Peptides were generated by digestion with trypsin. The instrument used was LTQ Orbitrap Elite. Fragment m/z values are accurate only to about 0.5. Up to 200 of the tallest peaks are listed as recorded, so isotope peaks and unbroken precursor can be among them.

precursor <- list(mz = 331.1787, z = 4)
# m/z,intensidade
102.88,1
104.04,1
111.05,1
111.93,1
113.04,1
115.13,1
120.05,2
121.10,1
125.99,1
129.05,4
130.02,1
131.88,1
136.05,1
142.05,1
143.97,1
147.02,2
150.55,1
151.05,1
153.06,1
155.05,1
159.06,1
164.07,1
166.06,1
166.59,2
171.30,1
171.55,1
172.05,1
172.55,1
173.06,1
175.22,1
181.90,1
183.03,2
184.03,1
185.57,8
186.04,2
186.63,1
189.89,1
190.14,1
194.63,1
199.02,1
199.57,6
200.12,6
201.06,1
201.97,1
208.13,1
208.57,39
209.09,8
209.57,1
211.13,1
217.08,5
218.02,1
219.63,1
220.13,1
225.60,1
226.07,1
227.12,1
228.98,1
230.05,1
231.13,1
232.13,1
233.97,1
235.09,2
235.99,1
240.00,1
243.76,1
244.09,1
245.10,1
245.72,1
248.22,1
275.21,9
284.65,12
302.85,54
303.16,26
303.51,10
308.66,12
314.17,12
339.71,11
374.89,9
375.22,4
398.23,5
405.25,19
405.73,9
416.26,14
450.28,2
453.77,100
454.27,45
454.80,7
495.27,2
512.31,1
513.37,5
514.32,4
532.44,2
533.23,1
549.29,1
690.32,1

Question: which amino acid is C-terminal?
Lysine [K].

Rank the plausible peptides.
AKTDPMEVFRK
Probability: 0.99

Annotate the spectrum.
120.05 -> imm(F), 129.05 -> y1-H2O, 183.03 -> b2-NH3, 200.12 -> b2, 208.57 -> b4++, 275.21 -> y4++, 302.85 -> y7+++, 303.16 -> y2, 339.71 -> y5++, 374.89 -> y9+++, 398.23 -> b4-H2O, 405.25 -> y6++, 416.26 -> b4, 450.28 -> y3, 453.77 -> y7++, 513.37 -> b5

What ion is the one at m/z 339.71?
The peak at m/z 339.71 comes from y5++, that is, the last 5 residues (EVFRK), charge 2+.